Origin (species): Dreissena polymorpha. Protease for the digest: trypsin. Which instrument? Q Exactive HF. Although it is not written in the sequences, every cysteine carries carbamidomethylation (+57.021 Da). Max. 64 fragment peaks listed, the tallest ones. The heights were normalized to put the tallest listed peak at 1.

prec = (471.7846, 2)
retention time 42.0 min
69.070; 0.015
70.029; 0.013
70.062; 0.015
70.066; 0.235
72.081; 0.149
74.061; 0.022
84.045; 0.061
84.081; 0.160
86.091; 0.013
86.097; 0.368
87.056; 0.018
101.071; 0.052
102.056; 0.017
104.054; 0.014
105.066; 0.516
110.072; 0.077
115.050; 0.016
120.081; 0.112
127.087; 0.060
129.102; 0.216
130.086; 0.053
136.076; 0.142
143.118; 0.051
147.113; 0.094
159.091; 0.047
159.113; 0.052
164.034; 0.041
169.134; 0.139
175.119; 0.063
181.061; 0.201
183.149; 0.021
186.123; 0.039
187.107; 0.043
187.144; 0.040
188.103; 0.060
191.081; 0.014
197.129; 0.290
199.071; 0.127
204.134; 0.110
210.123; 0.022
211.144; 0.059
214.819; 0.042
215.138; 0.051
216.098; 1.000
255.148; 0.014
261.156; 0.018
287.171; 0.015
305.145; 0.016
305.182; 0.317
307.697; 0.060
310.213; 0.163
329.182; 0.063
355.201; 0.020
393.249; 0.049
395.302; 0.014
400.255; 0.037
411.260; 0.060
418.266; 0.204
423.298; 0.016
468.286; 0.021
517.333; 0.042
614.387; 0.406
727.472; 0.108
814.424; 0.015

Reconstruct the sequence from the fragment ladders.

The precursor is at m/z 471.7846, its charge is 2+, and its neutral mass is 941.555 Da.

Beginning at water plus a proton (19.018), read the y ions from the C-terminus:
y1 147.113: +128.095 = K
y2 204.134: +57.021 = G
y3 305.182: +101.048 = T
y4 418.266: +113.084 = L/I
y5 517.333: +99.067 = V
y6 614.387: +97.054 = P
y7 727.472: +113.085 = L/I
Taking the last y ion from MH+ leaves 215.09 = a gap consistent with N + T, or Q + S

b fragments, read from the N-terminus, starting with one proton (1.007):
b2 216.098: +215.091 = a gap consistent with N + T, or Q + S
b3 329.182: +113.084 = L/I

Together the steps give [215.091]LPVLTGK, with each open stretch written as its mass. Read L as L or I.

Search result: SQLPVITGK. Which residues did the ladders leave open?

SQ weighs 215.091, for the gap of 215.091.
Calculated mass 941.555 Da; observed 941.555 Da.

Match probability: 99%
Identified fragments:
| m/z | ion |
|---|---|
| 216.10 | b2+ |
| 614.39 | y6+ |
| 86.10 | imm. L/I |
| 305.18 | y3+ |
| 197.13 | internal PV |
| 70.07 | imm. P |
| 129.10 | y1-H2O+ |
| 418.27 | y4+ |
| 310.21 | internal LPV |
| 84.08 | imm. K-NH3 |
| 72.08 | imm. V |
| 169.13 | internal PV-CO |
| 199.07 | b2-NH3+ |
| 204.13 | y2+ |
| 727.47 | y7+ |
| 147.11 | y1+ |
| 329.18 | b3+ |
| 84.05 | imm. Q-NH3 |
| 188.10 | a2+ |
| 307.70 | y6++ |
| 411.26 | internal PVIT |
| 211.14 | internal LP |
| 130.09 | y1-NH3+ |
| 101.07 | imm. Q |
| 215.14 | internal IT |
| 187.11 | y2-NH3+ |
| 517.33 | y5+ |
| 187.14 | internal IT-CO |
| 186.12 | y2-H2O+ |
| 400.26 | y4-H2O+ |
| 74.06 | imm. T |
| 183.15 | internal LP-CO |
| 423.30 | internal LPVI |
| 287.17 | y3-H2O+ |